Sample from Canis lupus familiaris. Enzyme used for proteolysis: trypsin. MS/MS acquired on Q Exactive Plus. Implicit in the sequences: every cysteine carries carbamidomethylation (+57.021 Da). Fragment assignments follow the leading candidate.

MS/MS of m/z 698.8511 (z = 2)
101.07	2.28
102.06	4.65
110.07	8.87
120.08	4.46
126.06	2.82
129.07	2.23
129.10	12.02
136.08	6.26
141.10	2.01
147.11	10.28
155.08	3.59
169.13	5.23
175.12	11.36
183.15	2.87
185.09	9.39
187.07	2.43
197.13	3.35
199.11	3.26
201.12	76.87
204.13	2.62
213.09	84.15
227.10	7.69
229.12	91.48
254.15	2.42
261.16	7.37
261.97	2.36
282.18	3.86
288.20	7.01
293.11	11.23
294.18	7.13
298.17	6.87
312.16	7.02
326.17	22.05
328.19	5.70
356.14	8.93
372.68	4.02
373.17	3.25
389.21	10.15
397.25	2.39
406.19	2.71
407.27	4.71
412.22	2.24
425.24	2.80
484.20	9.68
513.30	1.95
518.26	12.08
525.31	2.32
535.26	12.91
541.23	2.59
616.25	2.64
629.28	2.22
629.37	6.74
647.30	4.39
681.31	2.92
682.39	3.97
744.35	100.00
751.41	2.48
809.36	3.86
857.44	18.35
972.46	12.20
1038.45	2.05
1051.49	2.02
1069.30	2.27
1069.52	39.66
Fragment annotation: 101.07: immonium Q, 102.06: a1, 129.10: y1-H2O, 147.11: y1, 169.13: internal-VP-CO, 185.09: internal-PD-CO, 197.13: internal-VP, 199.11: internal-PE-CO, 201.12: a2, 204.13: y2, 213.09: internal-PD, 227.10: internal-PE, 229.12: b2, 261.16: y3, 312.16: internal-VPD, 326.17: internal-PDI, 328.19: b3, 356.14: internal-PEE, 372.68: y7^2, 389.21: y4, 397.25: a4, 425.24: b4, 484.20: internal-PEEQ, 518.26: y5, 535.26: y10^2, 541.23: internal-PEEQG, 647.30: y6, 681.31: internal-PDIPEE, 744.35: y7, 857.44: y8, 972.46: y9, 1069.52: y10
Sequences that fit: {"EVVPDIPEEQGGK": "99%"}
PTMs: none; Chemical formula: C60H97N15O23; Calculated mass: 1395.6882 Da; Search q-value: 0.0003; Precursor neutral mass: 1395.688 Da; Residues whose order the peaks leave open: E1-V2